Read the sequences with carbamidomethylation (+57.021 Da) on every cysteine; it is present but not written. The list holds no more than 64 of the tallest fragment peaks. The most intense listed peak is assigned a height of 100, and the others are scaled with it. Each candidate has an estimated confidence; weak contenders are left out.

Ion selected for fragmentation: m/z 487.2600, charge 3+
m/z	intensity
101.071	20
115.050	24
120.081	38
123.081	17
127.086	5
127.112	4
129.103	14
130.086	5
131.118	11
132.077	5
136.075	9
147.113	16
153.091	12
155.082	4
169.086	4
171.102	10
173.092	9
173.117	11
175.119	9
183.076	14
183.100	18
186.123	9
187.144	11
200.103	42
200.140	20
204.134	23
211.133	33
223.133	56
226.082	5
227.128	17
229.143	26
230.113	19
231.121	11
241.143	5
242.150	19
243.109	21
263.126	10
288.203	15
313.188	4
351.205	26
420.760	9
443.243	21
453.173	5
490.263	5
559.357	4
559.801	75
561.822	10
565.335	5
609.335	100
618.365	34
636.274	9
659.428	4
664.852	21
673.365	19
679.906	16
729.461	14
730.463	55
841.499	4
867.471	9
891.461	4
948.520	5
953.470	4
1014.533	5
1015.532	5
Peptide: [+43.0058]-AQVARPGGDTIFGK (0.99)
Modifications: carbamylation on the N-terminus
Calculated monoisotopic mass: 1458.7579 Da
Protein's organism: Homo sapiens
Precursor neutral mass: 1458.758 Da
Peak identities: 609.335 y12^2 | 559.801 y11^2 | 120.081 imm. F | 351.205 y3 | 115.050 b1 | 204.134 y2 | 664.852 y13-17^2 | 243.109 b2 | 101.071 imm. Q | 673.365 y13^2 | 147.113 y1 | 129.103 y1-18 | 186.123 y2-18 | 565.335 y5 | 226.082 b2-17 | 130.086 y1-17 | 891.461 y9

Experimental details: Source organism: Homo sapiens. Recorded for this sample: strain: U2OS; extract: His10-SUMO-2 conjugate purification (denaturing). Protease: trypsin. Precursor fragmentation: HCD.